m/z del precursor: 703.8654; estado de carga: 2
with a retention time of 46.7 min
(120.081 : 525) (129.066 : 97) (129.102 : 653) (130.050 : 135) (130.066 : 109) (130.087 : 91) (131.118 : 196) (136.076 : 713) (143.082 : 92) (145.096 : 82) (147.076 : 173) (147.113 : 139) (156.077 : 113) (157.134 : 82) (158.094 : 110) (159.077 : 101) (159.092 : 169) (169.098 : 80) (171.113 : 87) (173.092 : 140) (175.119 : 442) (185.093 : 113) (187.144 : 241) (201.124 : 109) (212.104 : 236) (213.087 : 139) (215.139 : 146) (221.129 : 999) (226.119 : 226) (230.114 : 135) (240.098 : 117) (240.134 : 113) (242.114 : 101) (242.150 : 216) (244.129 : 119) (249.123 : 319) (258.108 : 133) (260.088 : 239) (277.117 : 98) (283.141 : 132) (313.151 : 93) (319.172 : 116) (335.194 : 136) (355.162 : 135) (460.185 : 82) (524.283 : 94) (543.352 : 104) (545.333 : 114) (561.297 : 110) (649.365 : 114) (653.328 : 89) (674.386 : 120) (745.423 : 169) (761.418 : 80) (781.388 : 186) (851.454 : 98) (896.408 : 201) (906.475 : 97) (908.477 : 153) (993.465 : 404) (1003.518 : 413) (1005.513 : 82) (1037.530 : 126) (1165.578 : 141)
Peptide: LQQEYALIEGSR
Confidence: almost certain
Next best: -
Formula: C61H99N17O21
Monoisotopic mass: 1405.7201 Da
Precursor mass error: -2.8 ppm
Explained intensity: 21%
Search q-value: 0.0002
Observed mass: 1405.716 Da
Matched peaks:
175.12 y1
319.17 y3
561.30 y5
674.39 y6
745.42 y7
908.48 y8
1037.53 y9
1165.58 y10
242.15 b2
158.09 y1-17
136.08 immonium Y

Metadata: Conditions of this sample: material: conidial surface peptides (trypsin shaving); medium: potato dextrose agar. Peptides were generated by digestion with trypsin. Acquisition was done on Q Exactive HF.